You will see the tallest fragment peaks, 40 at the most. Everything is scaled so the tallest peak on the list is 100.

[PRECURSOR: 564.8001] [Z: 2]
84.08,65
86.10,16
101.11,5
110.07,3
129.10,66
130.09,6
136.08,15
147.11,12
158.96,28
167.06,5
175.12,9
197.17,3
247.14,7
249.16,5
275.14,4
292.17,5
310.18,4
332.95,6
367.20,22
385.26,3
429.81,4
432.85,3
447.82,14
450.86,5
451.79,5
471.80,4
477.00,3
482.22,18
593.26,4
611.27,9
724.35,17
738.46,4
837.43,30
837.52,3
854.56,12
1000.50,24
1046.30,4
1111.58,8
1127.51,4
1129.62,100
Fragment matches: 147.11 y1, 310.18 y2, 367.20 y3, 129.10 y1-18, 130.09 y1-17, 292.17 y2-18, 84.08 imm K-17, 101.11 imm K, 136.08 imm Y
Peptide matches: {"ARRYSQGYK": "90%"}
Modifications: none; Calculated mass: 1127.5836 Da; Share of listed intensity explained: 35%; Protein match: Uncharacterized protein (NVIE_027870, A0A060HKM0); Protein positions: 50-58; Measured neutral mass: 1127.586 Da; Stretches of unproven order: A1-Q6

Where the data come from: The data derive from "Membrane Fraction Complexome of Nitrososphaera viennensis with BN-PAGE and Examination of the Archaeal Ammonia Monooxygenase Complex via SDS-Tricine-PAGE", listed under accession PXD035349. The sample material stems from Nitrososphaera viennensis EN76. Membrane fractions were isolated by ultracentrifugation, solubilised with DDM and separated by 3-12% BN-PAGE or 15% SDS-Tricine-PAGE. Gel bands were reduced, alkylated and digested with trypsin, chymotrypsin or GluC, then desalted on C18 StageTips. Analysis by nanoLC-MS/MS on a Q Exactive HF-X with HCD. Recorded for this sample: strain: EN76; material: membrane fraction; medium: freshwater medium with ammonium chloride and pyruvate; setting: continuous bioreactor culture; extract: n-dodecyl-beta-D-maltoside solubilised membrane proteins, gel bands. The peptides come from proteins digested with trypsin. Multiply charged fragments may be listed at their singly charged m/z, since the data were charge-deconvoluted.